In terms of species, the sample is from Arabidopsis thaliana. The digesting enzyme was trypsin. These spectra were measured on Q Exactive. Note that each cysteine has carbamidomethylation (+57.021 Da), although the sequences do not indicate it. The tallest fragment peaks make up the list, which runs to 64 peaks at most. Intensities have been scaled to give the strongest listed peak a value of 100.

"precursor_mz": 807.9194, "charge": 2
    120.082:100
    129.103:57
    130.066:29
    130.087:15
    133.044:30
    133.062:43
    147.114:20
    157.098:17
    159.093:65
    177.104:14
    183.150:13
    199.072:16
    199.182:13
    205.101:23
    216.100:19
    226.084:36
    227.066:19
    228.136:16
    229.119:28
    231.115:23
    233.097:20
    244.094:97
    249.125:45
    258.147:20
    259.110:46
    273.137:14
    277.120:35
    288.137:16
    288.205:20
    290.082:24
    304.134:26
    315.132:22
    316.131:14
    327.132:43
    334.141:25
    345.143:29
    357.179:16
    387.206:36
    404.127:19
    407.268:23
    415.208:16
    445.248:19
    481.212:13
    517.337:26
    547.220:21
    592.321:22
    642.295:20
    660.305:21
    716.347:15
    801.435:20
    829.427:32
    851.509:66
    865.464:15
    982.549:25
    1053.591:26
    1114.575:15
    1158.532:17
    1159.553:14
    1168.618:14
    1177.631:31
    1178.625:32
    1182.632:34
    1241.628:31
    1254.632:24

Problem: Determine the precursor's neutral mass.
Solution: Multiplying (m/z − 1.00728) by 2 gives a neutral mass of 1613.824 Da.

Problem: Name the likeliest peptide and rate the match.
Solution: {"EFGVEAMPTFVFIK": "confident"}

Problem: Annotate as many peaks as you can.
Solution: 120.082 [immonium F], 129.103 [y1-H2O], 130.087 [y1-NH3], 147.114 [y1], 249.125 [a2], 259.110 [b2-H2O], 277.120 [b2], 316.131 [b3-H2O], 334.141 [b3], 357.179 [int(GVEA)], 407.268 [y3], 445.248 [int(PTFV)], 592.321 [int(PTFVF)], 851.509 [y7], 982.549 [y8], 1053.591 [y9], 1182.632 [y10]

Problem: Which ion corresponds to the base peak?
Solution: That's immonium F at m/z 120.082, in other words the immonium ion of phenylalanine.

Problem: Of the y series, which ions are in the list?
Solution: y1, y3, y7, y8, y9 and y10.

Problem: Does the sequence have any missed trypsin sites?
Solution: The peptide contains none.